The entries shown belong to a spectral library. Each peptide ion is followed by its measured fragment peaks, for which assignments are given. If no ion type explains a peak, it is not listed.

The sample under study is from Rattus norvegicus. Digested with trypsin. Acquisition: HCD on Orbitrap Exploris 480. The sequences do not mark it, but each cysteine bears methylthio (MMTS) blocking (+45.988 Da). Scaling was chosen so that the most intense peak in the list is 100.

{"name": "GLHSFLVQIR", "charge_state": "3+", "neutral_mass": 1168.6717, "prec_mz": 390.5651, "mz": [110.071,120.081,158.093,175.119,200.122,225.098,228.134,258.170,271.177,288.203,290.162,308.172,377.191,395.203,398.248,399.235,416.261,498.306,514.274,515.331,524.261,542.271,627.362,637.346,655.356], "intensity": [14,14,8,28,3,5,4,4,4,26,3,8,8,10,8,25,100,5,7,49,22,21,12,9,39], "label": ["immonium H","immonium F","y1-NH3+","y1+","y3-NH3++","internal HS","internal VQ","y4++","y2-NH3+","y2+","b3-H2O+","b3+","b4-H2O+","b4+","y3-H2O+","y3-NH3+","y3+","y4-NH3+","a5+","y4+","b5-H2O+","b5+","a6+","b6-H2O+","b6+"]}
Posterior probability: 0.99

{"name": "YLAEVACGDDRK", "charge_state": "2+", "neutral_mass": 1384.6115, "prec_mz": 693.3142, "mz": [129.102,136.076,147.112,201.087,249.160,277.155,300.155,303.213,314.172,348.191,418.243,449.241,455.199,477.233,555.239,590.290,611.776,739.285,810.322,909.391,1038.435,1109.471], "intensity": [9,55,8,19,92,67,13,14,7,27,16,8,7,24,33,17,12,41,100,55,40,92], "label": ["y1-H2O+","immonium Y","y1+","internal AE","a2+","b2+","internal AEV","y2+","internal LAE","b3+","y3+","a4+","y8++","b4+","y10++","y5+","y11++","y6+","y7+","y8+","y9+","y10+"]}
Posterior probability: 0.99

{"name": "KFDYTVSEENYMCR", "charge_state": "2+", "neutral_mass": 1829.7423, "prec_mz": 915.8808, "mz": [120.081,136.076,175.119,258.160,276.170,373.186,391.198,455.155,526.267,554.261,618.218,637.297,655.309,726.382,732.261,736.367,754.376,861.305,906.874,907.368,990.349,1077.380,1176.447,1277.497,1440.559,1555.586,1702.660], "intensity": [6,7,11,6,16,9,26,6,12,13,6,10,12,8,16,9,17,21,22,31,22,100,56,68,47,61,45], "label": ["immonium F","immonium Y","y1+","b2-H2O+","b2+","b3-H2O+","b3+","y3+","a4+","b4+","y4+","b5-H2O+","b5+","a6+","y5+","b6-H2O+","b6+","y6+","p-H2O++","p-NH3++","y7+","y8+","y9+","y10+","y11+","y12+","y13+"]}
Posterior probability: 0.99